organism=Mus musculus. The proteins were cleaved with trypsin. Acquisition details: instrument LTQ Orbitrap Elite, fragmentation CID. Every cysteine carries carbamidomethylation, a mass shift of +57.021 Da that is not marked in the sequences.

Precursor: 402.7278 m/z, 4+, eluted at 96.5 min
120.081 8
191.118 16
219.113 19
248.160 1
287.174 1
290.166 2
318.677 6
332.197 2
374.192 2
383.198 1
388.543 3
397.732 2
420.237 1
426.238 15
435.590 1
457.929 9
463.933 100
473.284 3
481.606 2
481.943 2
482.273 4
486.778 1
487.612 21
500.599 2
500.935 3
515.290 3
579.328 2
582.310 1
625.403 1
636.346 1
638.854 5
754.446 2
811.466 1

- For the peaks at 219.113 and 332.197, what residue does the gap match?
  That is a gap of 113.084, so it matches leucine or isoleucine (L/I) (residue mass 113.084).

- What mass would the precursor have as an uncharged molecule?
  The calculation (m/z − 1.00728) × 4 returns 1606.882 Da.

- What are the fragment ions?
  - 248.160: y2
- 482.273: y4
- 579.328: y5
- 290.166: y5++
- 636.346: y6
- 318.677: y6++
- 383.198: y7++
- 582.310: y10++
- 388.543: y10+++
- 638.854: y11++
- 426.238: y11+++
- 463.933: y12+++
- 487.612: y13+++
- 219.113: b2
- 332.197: b3
- 486.778: b8++
- 515.290: b9++
- 374.192: y7-H2O++
- 191.118: a2
- 120.081: immonium F

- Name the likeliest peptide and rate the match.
  FALLRLEEGPPHTK 99%

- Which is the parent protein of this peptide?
  Solute carrier family 12 member 6 (Slc12a6, Q924N4), residues 740 to 753; number of other genes with the same peptide: 2.

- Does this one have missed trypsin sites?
  The missed-cleavage count is 1, with no cut after R5.

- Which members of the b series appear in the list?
  b2, b3, b8 and b9.

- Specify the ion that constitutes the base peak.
  The ion observed at m/z 463.933 is y12+++. It represents the last 12 residues (LLRLEEGPPHTK), charge 3+.